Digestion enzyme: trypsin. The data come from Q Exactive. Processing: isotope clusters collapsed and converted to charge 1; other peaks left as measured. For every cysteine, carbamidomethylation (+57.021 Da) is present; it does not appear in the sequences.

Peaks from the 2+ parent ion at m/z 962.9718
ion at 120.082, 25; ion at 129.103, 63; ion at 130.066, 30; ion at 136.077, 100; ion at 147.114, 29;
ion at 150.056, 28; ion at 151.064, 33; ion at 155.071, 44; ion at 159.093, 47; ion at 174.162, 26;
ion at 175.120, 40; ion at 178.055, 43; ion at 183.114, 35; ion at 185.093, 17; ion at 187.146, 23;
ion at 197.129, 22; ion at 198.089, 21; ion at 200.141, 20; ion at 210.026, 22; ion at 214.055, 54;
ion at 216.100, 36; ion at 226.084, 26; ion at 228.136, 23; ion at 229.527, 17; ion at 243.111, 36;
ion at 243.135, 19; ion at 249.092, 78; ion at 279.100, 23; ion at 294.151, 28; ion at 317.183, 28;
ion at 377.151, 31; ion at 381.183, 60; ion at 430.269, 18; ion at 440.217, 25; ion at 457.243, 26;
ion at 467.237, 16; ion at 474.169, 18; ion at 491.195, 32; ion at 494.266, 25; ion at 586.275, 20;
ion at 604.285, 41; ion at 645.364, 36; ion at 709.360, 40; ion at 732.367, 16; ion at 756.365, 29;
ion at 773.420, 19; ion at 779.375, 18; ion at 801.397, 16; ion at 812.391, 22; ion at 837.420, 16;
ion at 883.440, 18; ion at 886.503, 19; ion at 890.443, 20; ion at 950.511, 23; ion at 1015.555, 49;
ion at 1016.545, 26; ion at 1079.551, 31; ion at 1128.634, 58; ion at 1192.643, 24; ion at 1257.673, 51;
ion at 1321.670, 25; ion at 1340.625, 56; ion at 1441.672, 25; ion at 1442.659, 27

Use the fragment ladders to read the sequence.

A neutral mass of 1923.929 Da follows from the precursor at m/z 962.9718 with charge 2+.

Beginning at water plus a proton (19.018), read the y ions from the C-terminus:
y1 147.114: +128.096 = K
y2 294.151: +147.037 = M(+15.99)
y3 381.183: +87.032 = S
y4 494.266: +113.083 = L/I
y6 709.360: +215.094 = a gap, perhaps N + T, or Q + S
y7 837.420: +128.060 = Q
y8 950.511: +113.091 = L/I
y9 1079.551: +129.040 = E
y10 1192.643: +113.092 = L/I
y11 1321.670: +129.027 = E
Subtract the last y ion from the whole peptide (MH+): 603.27 = unidentified residues

b series, N-terminal end first, starting from the mass of a proton (1.007):
b2 249.092: +248.085 = a gap, perhaps M(+15.99) + T
b3 377.151: +128.059 = Q
b4 491.195: +114.044 = N
b5 604.285: +113.090 = L/I

So far the sequence reads [248.085]QNLELELQ[215.094]LSM[Oxidation]K, with masses in place of the unread parts. Mass does not tell L from I, so L stands for either.

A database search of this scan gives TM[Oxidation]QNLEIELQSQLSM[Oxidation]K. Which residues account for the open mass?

Gap 248.085 -> TM[Oxidation] (248.083)
Gap 215.094 -> SQ (215.091)
The whole peptide comes to 1923.928 Da, against 1923.929 measured.

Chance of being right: 0.99
Annotation: y1 at 147.11, y2 at 294.15, y3 at 381.18, y4 at 494.27, y6 at 709.36, y7 at 837.42, y8 at 950.51, y9 at 1079.55, y10 at 1192.64, y11 at 1321.67, b2 at 249.09, b3 at 377.15, b4 at 491.20, b5 at 604.29, y1-H2O at 129.10, y3-CH4SO at 317.18, y4-CH4SO at 430.27, y6-CH4SO at 645.36, y7-CH4SO at 773.42, y8-CH4SO at 886.50, y8-NH3++ at 467.24, y9-CH4SO at 1015.56, y10-CH4SO at 1128.63, y11-CH4SO at 1257.67, b2-CH4SO at 185.09, b4-NH3 at 474.17, b5-H2O at 586.28, int(LQSQ) at 457.24